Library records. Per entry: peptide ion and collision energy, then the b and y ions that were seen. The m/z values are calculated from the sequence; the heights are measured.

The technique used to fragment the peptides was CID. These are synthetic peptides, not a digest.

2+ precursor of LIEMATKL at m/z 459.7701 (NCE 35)
132.1019  30 [y1]
227.1754  350 [b2]
260.1969  50 [y2]
346.6860  40 [y6++]
356.2180  130 [b3]
361.2445  70 [y3]
394.2227  290 [b7++]
403.2280  50 [y7++]
432.2816  190 [y4]
487.2585  50 [b4]
558.2956  60 [b5]
563.3221  160 [y5]
659.3433  130 [b6]
692.3647  999 [y6]
787.4382  370 [b7]
805.4488  30 [y7]

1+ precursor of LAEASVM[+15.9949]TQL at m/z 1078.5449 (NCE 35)
361.2082  20 [y3]
385.2082  20 [b4]
508.2436  400 [y4]
571.3086  140 [b6]
607.3120  70 [y5]
694.3440  90 [y6]
718.3440  250 [b7]
765.3811  150 [y7]
819.3917  200 [b8]
894.4237  230 [y8]
947.4503  999 [b9]
965.4608  30 [y9]

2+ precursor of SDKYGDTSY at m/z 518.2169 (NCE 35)
182.0812  519 [y1]
203.0663  140 [b2]
269.1132  320 [y2]
331.1612  140 [b3]
370.1609  200 [y3]
427.6800  120 [b8++]
474.7009  20 [y8++]
485.1878  80 [y4]
494.2245  200 [b4]
542.2093  120 [y5]
551.2460  130 [b5]
666.2729  320 [b6]
705.2726  400 [y6]
767.3206  350 [b7]
833.3676  470 [y7]
854.3527  999 [b8]
948.3945  20 [y8]

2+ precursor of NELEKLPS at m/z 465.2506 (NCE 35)
203.1026  490 [y2]
244.0928  529 [b2]
316.1867  60 [y3]
343.7078  40 [y6++]
357.1768  350 [b3]
408.2291  90 [y7++]
412.7292  160 [b7++]
444.2816  230 [y4]
486.2195  130 [b4]
573.3243  539 [y5]
614.3144  90 [b5]
686.4083  999 [y6]
727.3985  629 [b6]

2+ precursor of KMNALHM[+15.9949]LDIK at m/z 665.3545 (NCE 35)
260.1969  420 [y2]
348.1865  10 [b6++]
374.1856  20 [b3]
375.2238  50 [y3]
386.7047  20 [y6++]
421.7042  10 [b7++]
443.2468  30 [y7++]
445.2228  30 [b4]
478.2462  30 [b8++]
478.7653  20 [y8++]
488.3079  50 [y4]
535.7868  250 [y9++]
558.3068  130 [b5]
592.3018  350 [b10++]
601.3070  390 [y10++]
635.3433  230 [y5]
695.3657  120 [b6]
772.4022  270 [y6]
842.4011  50 [b7]
885.4863  110 [y7]
955.4852  60 [b8]
956.5234  110 [y8]
1070.5122  999 [b9]
1183.5962  170 [b10]
1201.6068  90 [y10]

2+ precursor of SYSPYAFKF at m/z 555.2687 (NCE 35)
166.0863  50 [y1]
251.1026  390 [b2]
294.1812  450 [y2]
338.1347  260 [b3]
386.7050  60 [y6++]
430.2211  290 [y7++]
441.2496  90 [y3]
472.7292  60 [b8++]
512.2867  100 [y4]
598.2507  30 [b5]
669.2878  60 [b6]
675.3501  30 [y5]
772.4028  559 [y6]
816.3563  390 [b7]
859.4349  999 [y7]
944.4512  140 [b8]

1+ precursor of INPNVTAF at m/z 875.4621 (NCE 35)
437.2395  20 [y4]
439.2299  20 [b4]
538.2984  420 [b5]
639.3461  210 [b6]
648.3351  979 [y6]
710.3832  999 [b7]
762.3781  10 [y7]

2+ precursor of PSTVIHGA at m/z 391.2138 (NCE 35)
147.0764  60 [y2]
185.0921  250 [b2]
199.1133  10 [y4++]
284.1353  310 [y3]
286.1397  150 [b3]
299.1714  70 [y6++]
318.1792  879 [b6++]
342.6874  110 [y7++]
346.6899  999 [b7++]
385.2082  450 [b4]
397.2194  150 [y4]
496.2878  250 [y5]
498.2922  240 [b5]
597.3355  789 [y6]
635.3511  120 [b6]
684.3675  410 [y7]
692.3726  70 [b7]

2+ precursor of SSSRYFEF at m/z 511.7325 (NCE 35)
166.0863  349 [y1]
175.0713  48 [b2]
295.1288  169 [y2]
364.6718  24 [b6++]
418.2045  84 [b4]
424.7005  36 [y6++]
429.1931  337 [b7++]
442.1973  60 [y3]
468.2165  24 [y7++]
581.2678  132 [b5]
605.2606  36 [y4]
728.3362  470 [b6]
761.3617  24 [y5]
848.3937  132 [y6]
857.3788  999 [b7]

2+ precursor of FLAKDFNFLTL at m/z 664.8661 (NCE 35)
233.1496  340 [y2]
261.1598  70 [b2]
332.1969  50 [b3]
346.2336  50 [y3]
361.6972  20 [b6++]
460.2918  80 [b4]
492.2529  60 [b8++]
493.3021  70 [y4]
534.7899  80 [y9++]
548.7949  230 [b9++]
575.3188  30 [b5]
591.3319  70 [y10++]
599.3188  999 [b10++]
607.3450  50 [y5]
722.3872  80 [b6]
754.4134  20 [y6]
836.4301  190 [b7]
869.4404  20 [y7]
983.4985  260 [b8]
997.5353  40 [y8]
1068.5724  140 [y9]
1096.5826  669 [b9]
1197.6302  20 [b10]

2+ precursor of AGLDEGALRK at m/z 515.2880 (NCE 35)
242.1499  150 [b3]
272.6819  20 [y5++]
303.2139  130 [y2]
337.2032  170 [y6++]
357.1768  470 [b4]
394.7167  410 [y7++]
416.2980  270 [y3]
442.2352  130 [b9++]
451.2587  569 [y8++]
479.7694  559 [y9++]
486.2195  110 [b5]
487.3351  410 [y4]
543.2409  10 [b6]
544.3566  889 [y5]
614.2780  40 [b7]
673.3992  999 [y6]
727.3621  20 [b8]
788.4261  509 [y7]
883.4632  220 [b9]
901.5101  150 [y8]

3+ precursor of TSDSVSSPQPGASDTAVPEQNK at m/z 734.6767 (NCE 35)
304.1139  33 [b3]
308.1585  50 [y5++]
389.2143  17 [y3]
391.1460  50 [b4]
490.2144  316 [b5]
544.7646  17 [y10++]
577.2464  133 [b6]
615.3097  633 [y5]
657.3203  150 [y13++]
664.2784  150 [b7]
714.3781  83 [y6]
761.3312  999 [b8]
769.8759  183 [y15++]
785.4152  583 [y7]
813.3919  133 [y16++]
856.9080  366 [y17++]
889.3898  283 [b9]
906.4421  50 [y18++]
949.9581  17 [y19++]
1088.5219  17 [y10]
1114.5011  50 [b12]
1201.5331  17 [b13]